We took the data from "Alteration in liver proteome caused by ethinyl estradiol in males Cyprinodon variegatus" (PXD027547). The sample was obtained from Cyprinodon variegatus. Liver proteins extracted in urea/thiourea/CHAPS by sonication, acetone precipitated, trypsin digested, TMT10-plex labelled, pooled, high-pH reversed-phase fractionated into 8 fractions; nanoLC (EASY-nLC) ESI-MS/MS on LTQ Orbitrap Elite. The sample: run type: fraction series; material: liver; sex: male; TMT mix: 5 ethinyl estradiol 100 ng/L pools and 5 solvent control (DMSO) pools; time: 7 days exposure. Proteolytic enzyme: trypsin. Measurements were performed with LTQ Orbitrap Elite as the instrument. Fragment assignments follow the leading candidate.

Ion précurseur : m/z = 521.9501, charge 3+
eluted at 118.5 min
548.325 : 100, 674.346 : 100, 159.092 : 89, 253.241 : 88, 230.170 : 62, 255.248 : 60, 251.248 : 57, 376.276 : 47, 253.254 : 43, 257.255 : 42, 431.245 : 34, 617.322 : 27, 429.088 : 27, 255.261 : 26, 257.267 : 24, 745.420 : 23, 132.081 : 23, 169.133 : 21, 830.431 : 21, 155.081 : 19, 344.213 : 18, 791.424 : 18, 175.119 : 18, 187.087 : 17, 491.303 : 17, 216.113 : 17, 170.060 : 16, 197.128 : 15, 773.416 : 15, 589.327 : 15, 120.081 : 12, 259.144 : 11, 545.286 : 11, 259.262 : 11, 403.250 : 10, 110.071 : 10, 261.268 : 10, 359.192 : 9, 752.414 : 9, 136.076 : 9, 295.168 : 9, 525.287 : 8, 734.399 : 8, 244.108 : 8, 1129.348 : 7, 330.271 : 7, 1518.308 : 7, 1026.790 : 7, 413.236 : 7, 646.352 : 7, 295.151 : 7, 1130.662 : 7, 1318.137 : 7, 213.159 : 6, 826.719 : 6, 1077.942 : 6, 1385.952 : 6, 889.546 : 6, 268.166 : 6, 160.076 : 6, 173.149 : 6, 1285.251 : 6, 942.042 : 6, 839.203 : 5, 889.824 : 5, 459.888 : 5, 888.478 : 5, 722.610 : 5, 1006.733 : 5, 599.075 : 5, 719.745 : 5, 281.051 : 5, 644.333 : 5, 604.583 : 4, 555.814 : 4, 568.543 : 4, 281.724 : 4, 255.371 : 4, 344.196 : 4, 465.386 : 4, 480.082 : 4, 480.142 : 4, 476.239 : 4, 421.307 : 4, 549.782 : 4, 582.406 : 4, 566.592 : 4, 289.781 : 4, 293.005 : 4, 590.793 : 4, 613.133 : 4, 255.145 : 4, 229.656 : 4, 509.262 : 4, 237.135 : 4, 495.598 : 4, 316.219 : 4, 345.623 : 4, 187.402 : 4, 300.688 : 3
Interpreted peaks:
- y3+, 548.33
- b4+, 674.35
- immonium W, 159.09
- intact tag, 230.17
- y1+, 376.28
- b2+, 431.25
- b3+, 617.32
- a5+, 745.42
- b6+, 830.43
- b1+, 344.21
- y5+, 791.42
- y2+, 491.30
- b5+, 773.42
- a3+, 589.33
- a2+, 403.25
- y4-NH3++, 359.19
- y4+, 734.40
- b2-H2O+, 413.24
- a4+, 646.35
- a1+, 316.22
Top hit: (tmt)-NSWGVGWGDK(tmt)
Reliability: 0.99
Modified residues: a TMT 6/10/11-plex tag on the N-terminus and a TMT 6/10/11-plex tag on K10 | Intensity explained: 42% | Bonds covered: 9 of 9 | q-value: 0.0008 | Residues the ladder does not order: none